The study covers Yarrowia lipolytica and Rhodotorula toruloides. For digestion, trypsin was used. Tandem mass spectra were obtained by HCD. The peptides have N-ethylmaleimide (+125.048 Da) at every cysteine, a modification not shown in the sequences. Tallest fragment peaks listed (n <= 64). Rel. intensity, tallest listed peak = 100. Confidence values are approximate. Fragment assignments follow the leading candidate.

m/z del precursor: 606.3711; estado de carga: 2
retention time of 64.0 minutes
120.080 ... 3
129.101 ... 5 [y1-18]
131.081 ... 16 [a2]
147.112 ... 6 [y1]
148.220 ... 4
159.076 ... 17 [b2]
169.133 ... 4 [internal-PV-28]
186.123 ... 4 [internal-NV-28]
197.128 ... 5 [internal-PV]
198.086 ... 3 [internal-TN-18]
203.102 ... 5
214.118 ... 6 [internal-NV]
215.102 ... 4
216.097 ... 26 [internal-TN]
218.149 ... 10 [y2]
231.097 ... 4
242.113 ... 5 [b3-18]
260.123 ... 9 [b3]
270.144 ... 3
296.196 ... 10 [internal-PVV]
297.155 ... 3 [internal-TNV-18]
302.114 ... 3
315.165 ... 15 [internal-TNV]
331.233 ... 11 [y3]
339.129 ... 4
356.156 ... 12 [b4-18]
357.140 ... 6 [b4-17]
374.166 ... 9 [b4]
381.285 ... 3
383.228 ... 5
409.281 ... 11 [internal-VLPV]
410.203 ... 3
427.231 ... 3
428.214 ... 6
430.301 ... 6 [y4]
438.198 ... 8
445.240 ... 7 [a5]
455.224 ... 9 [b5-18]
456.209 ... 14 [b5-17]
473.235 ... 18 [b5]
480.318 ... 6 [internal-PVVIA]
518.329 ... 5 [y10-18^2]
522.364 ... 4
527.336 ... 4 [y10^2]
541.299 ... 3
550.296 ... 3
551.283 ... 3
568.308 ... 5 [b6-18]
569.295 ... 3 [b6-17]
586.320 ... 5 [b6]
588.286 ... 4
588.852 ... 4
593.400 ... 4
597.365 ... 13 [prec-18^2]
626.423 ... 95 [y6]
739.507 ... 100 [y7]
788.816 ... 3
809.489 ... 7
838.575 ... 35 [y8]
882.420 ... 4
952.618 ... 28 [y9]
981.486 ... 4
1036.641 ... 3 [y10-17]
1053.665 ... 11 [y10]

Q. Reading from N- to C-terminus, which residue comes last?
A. Lysine (K)

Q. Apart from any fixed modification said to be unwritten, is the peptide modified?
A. None.

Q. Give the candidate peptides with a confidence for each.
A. {"SATNVLPVVIAK": "almost certain, 99%"}

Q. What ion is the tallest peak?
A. The signal at m/z 739.507 is annotated y7: the last 7 residues (LPVVIAK), charge 1+.

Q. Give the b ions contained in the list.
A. b2, b3, b4, b5 and b6.

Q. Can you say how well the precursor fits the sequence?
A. Using the theoretical m/z of 606.3715, one obtains an error of -0.7 ppm.

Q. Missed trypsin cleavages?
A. No missed sites.